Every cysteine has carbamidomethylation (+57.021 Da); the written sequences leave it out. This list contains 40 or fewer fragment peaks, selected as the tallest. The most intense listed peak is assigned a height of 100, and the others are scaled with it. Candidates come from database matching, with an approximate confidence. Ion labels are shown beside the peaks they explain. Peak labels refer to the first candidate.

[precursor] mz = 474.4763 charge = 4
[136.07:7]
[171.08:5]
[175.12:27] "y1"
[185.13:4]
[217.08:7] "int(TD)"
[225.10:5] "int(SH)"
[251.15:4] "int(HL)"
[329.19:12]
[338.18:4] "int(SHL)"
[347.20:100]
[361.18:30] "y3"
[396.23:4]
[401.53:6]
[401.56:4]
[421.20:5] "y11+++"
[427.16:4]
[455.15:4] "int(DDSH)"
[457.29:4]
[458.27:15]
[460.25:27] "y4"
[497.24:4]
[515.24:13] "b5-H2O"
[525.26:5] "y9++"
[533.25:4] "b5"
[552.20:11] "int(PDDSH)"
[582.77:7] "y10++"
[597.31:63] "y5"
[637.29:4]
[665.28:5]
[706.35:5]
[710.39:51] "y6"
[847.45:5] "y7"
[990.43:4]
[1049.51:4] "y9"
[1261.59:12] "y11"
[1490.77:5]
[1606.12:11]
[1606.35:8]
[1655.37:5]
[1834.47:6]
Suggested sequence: KTDTSTPDDSHLHVGER - secure
Chemical formula: C77H123N25O31
Calculated mass: 1893.8817 Da
Mass error: -2.9 ppm
Bonds covered: 10 of 16
From protein: SmIrV1 protein (Q04702)
Species: Schistosoma mansoni
Precursor neutral mass: 1893.876 Da
Order not fixed by the main ion series: K1-S5, D9-S10, G15-E16

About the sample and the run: Sample organism: Schistosoma mansoni. Recorded for this sample: material: esophageal fragment of adult worm; time: adult, 45 days after mouse infection. Digestion protease: trypsin. Measurements were performed with Q Exactive HF as the instrument.